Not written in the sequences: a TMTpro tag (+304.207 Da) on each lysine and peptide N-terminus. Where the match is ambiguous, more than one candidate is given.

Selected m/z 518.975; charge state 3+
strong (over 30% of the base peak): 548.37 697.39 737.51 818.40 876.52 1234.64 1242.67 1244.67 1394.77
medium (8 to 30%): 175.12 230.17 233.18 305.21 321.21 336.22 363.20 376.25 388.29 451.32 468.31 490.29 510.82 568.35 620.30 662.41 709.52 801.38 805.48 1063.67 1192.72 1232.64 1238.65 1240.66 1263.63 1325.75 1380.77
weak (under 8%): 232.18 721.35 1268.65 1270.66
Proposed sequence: KPTAGETSR, probability 99%
Mods: only the fixed ones | Molecular formula: C54[13C]14H117N15[15N]4O21 | Theoretical neutral mass: 1553.9023 Da | Matched intensity: 28% | Cleavages seen: 6 of 8 | Protein match: Membrane-associated guanylate kinase, WW and PDZ domain-containing protein 3 (Magi3, Q9EQJ9) | Species: Mus musculus | Order not shown by the fragments: A4-G5, T7-S8
Identified fragments:
175.12 → y1
363.20 → y3
620.30 → y6
721.35 → y7
818.40 → y8
737.51 → b1
468.31 → b3 2+
1063.67 → b5
1192.72 → b6
801.38 → y8-NH3
709.52 → a1
305.21 → whole tag

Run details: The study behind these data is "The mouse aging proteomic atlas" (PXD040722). This sample is of Mus musculus origin. The sample: strain: C57BL/6J; genotype: wild type; mixed in run: ages 6, 15, 24 and 30 months. Peptides were produced with trypsin as the protease. These spectra were measured on Orbitrap Fusion Lumos.